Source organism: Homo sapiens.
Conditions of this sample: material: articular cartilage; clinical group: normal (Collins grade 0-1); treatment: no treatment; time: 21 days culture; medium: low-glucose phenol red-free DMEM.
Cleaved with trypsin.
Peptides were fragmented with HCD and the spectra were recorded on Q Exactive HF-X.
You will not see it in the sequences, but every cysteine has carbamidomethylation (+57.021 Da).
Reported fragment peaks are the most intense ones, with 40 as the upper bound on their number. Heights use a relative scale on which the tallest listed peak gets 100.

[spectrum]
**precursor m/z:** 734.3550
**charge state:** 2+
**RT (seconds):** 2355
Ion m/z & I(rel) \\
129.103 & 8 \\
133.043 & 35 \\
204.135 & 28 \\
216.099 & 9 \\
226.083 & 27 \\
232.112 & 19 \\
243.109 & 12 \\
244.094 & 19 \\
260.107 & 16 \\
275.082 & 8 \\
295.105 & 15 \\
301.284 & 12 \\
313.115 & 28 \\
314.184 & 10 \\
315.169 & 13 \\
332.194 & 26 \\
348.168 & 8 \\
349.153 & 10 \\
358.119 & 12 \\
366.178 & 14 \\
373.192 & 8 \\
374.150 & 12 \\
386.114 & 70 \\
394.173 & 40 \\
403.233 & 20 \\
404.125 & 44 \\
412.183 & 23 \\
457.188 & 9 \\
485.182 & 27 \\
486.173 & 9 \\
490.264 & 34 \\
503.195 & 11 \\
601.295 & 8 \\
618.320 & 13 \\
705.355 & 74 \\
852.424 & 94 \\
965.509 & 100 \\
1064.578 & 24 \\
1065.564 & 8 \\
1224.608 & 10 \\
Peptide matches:
- ENCVLFSQSAQGK (99%)
Monoisotopic mass: 1466.6824 Da; Share of listed intensity explained: 79%; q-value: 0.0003; Neutral mass: 1466.695 Da
Peak assignments:
129.103 y1-H2O
133.043 imm C(cam)
204.135 y2
216.099 a2
226.083 b2-H2O
232.112 CV-CO internal
244.094 b2
260.107 CV internal
275.082 NC internal
314.184 y3-H2O
315.169 y3-NH3
332.194 y3
373.192 CVL internal
374.150 NCV internal
386.114 b3-H2O
403.233 y4
404.125 b3
485.182 b4-H2O
490.264 y5
503.195 b4
601.295 y6-NH3
618.320 y6
705.355 y7
852.424 y8
965.509 y9
1064.578 y10
1224.608 y11